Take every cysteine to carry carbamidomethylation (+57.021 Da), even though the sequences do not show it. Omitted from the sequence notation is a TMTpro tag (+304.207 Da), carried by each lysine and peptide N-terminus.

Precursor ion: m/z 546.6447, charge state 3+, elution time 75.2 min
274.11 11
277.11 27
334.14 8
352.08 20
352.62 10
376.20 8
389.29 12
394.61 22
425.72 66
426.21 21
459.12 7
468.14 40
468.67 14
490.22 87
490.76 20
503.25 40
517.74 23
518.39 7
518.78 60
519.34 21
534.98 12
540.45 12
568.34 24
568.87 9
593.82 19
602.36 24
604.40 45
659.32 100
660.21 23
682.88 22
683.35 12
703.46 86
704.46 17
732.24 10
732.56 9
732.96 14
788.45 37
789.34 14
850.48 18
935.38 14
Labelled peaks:
| m/z | ion |
|---|---|
| 274.11 | y2 |
| 389.29 | y3 |
| 394.61 | y7++ |
| 425.72 | b5++ |
| 459.12 | y8-H2O++ |
| 468.14 | y8++ |
| 490.22 | b6++ |
| 503.25 | y4 |
| 517.74 | y9++ |
| 518.78 | b7++ |
| 568.34 | b8++ |
| 602.36 | y5 |
| 604.40 | b3 |
| 659.32 | y6 |
| 660.21 | y6 13C |
| 682.88 | b10++ |
| 703.46 | b4 |
| 704.46 | b4 13C |
| 732.56 | b11++ |
| 788.45 | y7 |
| 789.34 | y7 13C |
| 850.48 | b5 |
| 935.38 | y8 |
Best candidate: TVVVFEGVNDVR
Confidence in the match: 99%
Runners-up: none close
Modifications: only the fixed ones; Molecular formula: C67[13C]7H121N17[15N]2O22; Theoretical neutral mass: 1636.9109 Da; Intensity explained: 77%; Backbone bonds with an ion: 9 of 11; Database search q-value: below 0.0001; Protein: Acylhydrolase (KY5_6656c, A0A291QJN2); Protein positions: 468-479; Taxon: Streptomyces formicae; Precursor neutral mass: 1636.912 Da; Residues whose order the peaks leave open: T1-V3

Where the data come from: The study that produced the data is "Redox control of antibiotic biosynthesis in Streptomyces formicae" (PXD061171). The sample comes from Streptomyces formicae. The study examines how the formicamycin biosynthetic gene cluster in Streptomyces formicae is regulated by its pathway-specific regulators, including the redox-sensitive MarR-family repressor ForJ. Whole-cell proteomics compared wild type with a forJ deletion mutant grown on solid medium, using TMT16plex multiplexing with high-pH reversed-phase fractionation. The sample: material: whole-cell biomass; medium: SFM agar; time: 5 days growth. Proteolytic enzyme: trypsin. How were the spectra acquired? On Orbitrap Eclipse, using CID. Expect fragment mass errors of up to 0.5 m/z.